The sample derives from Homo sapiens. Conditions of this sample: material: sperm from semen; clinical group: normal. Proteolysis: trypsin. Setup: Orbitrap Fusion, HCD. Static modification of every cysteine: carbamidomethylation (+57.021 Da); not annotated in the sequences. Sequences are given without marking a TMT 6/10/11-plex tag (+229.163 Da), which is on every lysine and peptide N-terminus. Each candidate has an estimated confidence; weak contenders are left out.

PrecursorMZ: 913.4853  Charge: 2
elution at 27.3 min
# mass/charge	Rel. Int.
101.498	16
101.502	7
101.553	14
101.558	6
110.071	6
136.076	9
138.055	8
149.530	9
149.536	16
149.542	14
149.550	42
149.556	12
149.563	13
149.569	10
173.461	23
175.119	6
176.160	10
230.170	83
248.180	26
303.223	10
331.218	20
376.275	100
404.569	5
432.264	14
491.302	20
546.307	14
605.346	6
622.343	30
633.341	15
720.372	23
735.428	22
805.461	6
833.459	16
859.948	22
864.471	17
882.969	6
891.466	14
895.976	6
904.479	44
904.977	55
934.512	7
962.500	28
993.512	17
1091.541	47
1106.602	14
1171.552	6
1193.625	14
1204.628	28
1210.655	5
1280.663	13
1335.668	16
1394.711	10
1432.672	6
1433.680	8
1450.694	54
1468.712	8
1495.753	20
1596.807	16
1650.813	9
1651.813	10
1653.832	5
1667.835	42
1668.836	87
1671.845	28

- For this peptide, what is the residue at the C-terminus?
  Lysine, K.

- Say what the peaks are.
  tag ion 230.170; a1 303.223; b1 331.218; y1 376.275; b2 432.264; y2 491.302; b3 546.307; a4 605.346; y3 622.343; b4 633.341; b5 720.372; y4 735.428; a6 805.461; b6 833.459; y5 864.471; parent-H2O 2+ 904.479; parent-NH3 2+ 904.977; b7 962.500; y6 993.512; b8 1091.541; y7 1106.602; y8 1193.625; b9 1204.628; y9 1280.663; b10 1335.668; y10 1394.711; b11-H2O 1432.672; b11-NH3 1433.680; b11 1450.694; y11 1495.753

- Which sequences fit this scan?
  1. TTNSSLEEIMDK 99%

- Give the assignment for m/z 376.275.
  The ion y1 gives the peak at m/z 376.275; it corresponds to the last residue (K), charge 1+.

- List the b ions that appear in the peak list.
  b1, b2, b3, b4, b5, b6, b7, b8, b9, b10 and b11.

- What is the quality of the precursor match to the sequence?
  Theoretical m/z 913.4845; mass error +0.9 ppm.

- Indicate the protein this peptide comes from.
  Intermembrane lipid transfer protein VPS13C (VPS13C, Q709C8), residues 733 to 744.